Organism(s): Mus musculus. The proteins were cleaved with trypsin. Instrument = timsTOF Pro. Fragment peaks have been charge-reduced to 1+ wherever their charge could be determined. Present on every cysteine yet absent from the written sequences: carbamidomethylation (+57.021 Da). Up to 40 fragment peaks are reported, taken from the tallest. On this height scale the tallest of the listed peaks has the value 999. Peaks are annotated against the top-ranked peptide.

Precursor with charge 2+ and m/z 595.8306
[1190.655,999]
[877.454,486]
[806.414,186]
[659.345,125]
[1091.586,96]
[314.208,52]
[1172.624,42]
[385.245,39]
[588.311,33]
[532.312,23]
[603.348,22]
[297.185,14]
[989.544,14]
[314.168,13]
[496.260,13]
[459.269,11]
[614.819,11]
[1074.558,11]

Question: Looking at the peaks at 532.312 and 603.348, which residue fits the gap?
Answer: The gap is 71.036, which matches alanine (A), residue mass 71.037.

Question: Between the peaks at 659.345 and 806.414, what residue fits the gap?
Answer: The observed gap, 147.069, agrees with the residue mass of phenylalanine (F), 147.068.

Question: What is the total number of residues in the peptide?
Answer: Residue count: 10.

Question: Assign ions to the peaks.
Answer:
459.269: y4+
588.311: y5+
659.345: y6+
806.414: y7+
877.454: y8+
1091.586: y9+
314.208: b2+
385.245: b3+
532.312: b4+
603.348: b5+
1074.558: y9-NH3+
297.185: b2-NH3+
1190.655: precursor+

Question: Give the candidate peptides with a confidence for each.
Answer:
- VK[+86.0368]AFAENLGR: fairly high, 90%

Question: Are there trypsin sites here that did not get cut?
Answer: No site was missed.

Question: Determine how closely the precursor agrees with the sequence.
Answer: That is an error of +0.9 ppm, since the calculated m/z is 595.8300.

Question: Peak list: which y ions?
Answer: y4, y5, y6, y7, y8 and y9.

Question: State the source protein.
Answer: Probable D-lactate dehydrogenase, mitochondrial (Ldhd, Q7TNG8), residues 421 to 430.